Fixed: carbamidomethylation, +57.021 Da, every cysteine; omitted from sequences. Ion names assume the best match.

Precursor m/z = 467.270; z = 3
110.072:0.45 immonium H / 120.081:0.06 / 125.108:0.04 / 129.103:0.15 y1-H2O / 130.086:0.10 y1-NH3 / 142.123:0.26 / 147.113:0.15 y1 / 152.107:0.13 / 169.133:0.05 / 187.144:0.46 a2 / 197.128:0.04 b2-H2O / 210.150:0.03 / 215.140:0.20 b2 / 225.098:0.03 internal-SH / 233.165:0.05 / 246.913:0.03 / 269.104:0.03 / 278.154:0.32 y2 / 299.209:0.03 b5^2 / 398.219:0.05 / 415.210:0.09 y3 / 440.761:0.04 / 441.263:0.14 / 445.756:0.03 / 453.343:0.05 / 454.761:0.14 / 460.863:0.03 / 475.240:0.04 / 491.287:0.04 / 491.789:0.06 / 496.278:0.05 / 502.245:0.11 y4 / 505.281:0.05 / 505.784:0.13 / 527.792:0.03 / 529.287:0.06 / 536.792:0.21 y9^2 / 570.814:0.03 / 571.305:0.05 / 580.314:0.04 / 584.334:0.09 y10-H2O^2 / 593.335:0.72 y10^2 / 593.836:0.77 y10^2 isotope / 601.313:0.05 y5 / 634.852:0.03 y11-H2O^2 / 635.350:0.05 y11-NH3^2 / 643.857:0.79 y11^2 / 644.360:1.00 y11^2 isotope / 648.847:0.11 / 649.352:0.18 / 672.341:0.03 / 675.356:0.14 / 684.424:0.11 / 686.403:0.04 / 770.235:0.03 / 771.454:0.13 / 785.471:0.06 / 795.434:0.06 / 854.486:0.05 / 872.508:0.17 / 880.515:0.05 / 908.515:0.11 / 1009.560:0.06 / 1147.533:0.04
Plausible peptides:
1) LTILRMAVSHMK (prob. 99%)
Modified residues: none
Theoretical neutral mass: 1398.7839 Da
Intensity explained: 65%
Cleavages seen: 9 of 11

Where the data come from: Sampled organism(s): Homo sapiens. For digestion, trypsin was used. The data were collected using HCD fragmentation.